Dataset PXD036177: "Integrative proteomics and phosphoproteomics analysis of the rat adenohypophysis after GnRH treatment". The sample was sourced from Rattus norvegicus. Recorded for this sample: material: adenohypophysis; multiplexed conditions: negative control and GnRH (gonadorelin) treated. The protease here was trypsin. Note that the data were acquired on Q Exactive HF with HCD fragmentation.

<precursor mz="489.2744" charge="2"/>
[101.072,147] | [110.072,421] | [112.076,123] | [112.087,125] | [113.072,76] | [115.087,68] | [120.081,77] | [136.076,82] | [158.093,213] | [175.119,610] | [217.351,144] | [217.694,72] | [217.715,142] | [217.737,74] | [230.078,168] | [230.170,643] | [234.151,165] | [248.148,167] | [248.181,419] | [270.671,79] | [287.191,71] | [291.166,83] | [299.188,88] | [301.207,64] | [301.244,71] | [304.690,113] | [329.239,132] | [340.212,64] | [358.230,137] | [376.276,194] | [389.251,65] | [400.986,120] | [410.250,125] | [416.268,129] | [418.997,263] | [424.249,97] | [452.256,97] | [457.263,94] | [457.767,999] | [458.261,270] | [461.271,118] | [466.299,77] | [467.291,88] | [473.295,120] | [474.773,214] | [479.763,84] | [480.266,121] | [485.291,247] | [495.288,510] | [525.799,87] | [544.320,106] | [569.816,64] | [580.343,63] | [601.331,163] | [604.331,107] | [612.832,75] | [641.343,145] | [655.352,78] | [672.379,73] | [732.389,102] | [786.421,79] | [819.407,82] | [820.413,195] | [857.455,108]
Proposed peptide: (tmt)-SGVMQAR
Match confidence: more likely than not
What each peak is:
[101.072,147] <Q immonium> | [110.072,421] <none> | [112.076,123] <none> | [112.087,125] <R-NH3 immonium> | [113.072,76] <none> | [115.087,68] <none> | [120.081,77] <none> | [136.076,82] <none> | [158.093,213] <y1-NH3> | [175.119,610] <y1> | [217.351,144] <none> | [217.694,72] <none> | [217.715,142] <none> | [217.737,74] <none> | [230.078,168] <none> | [230.170,643] <intact tag> | [234.151,165] <none> | [248.148,167] <none> | [248.181,419] <none> | [270.671,79] <none> | [287.191,71] <none> | [291.166,83] <none> | [299.188,88] <none> | [301.207,64] <none> | [301.244,71] <none> | [304.690,113] <none> | [329.239,132] <none> | [340.212,64] <none> | [358.230,137] <none> | [376.276,194] <none> | [389.251,65] <none> | [400.986,120] <none> | [410.250,125] <none> | [416.268,129] <none> | [418.997,263] <none> | [424.249,97] <none> | [452.256,97] <none> | [457.263,94] <none> | [457.767,999] <none> | [458.261,270] <none> | [461.271,118] <none> | [466.299,77] <none> | [467.291,88] <none> | [473.295,120] <b3> | [474.773,214] <none> | [479.763,84] <none> | [480.266,121] <prec-H2O 2+> | [485.291,247] <none> | [495.288,510] <none> | [525.799,87] <none> | [544.320,106] <none> | [569.816,64] <none> | [580.343,63] <none> | [601.331,163] <none> | [604.331,107] <b4> | [612.832,75] <none> | [641.343,145] <none> | [655.352,78] <none> | [672.379,73] <none> | [732.389,102] <b5> | [786.421,79] <none> | [819.407,82] <none> | [820.413,195] <none> | [857.455,108] <none>
Likely co-fragmented peptide: (tmt)-QHLANQQALGR [z=3] - 495.288 -> b2, 544.320 -> y5, 672.379 -> y6, 786.421 -> y7, 857.455 -> y8